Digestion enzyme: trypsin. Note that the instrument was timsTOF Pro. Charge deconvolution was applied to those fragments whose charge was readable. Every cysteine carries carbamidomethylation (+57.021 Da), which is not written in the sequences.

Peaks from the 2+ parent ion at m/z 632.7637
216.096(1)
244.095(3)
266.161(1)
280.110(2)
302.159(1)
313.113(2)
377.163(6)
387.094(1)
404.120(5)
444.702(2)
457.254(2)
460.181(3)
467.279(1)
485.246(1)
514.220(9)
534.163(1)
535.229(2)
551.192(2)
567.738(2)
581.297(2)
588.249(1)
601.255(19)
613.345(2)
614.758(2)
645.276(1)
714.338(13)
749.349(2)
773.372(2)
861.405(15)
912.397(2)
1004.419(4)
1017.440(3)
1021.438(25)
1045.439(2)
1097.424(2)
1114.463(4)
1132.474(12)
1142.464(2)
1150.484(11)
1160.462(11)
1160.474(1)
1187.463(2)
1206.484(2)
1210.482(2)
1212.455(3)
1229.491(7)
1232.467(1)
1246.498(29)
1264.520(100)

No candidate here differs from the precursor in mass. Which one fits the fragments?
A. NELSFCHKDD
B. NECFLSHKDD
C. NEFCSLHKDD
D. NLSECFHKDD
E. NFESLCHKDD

NECFLSHKDD, option B. Counting the matched b and y ions gives 5 for A, 10 for B, 7 for C, 3 for D and 3 for E.

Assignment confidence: almost certain
Peak labels:
216.096: a2
244.095: b2
377.163: y3
387.094: b3-17
404.120: b3
485.246: int. FLSH
514.220: y4
534.163: b4-17
551.192: b4
601.255: y5
714.338: y6
861.405: y7
1004.419: y8-17
1021.438: y8
1114.463: b9-17
1132.474: y9-18
1150.484: y9
1264.520: p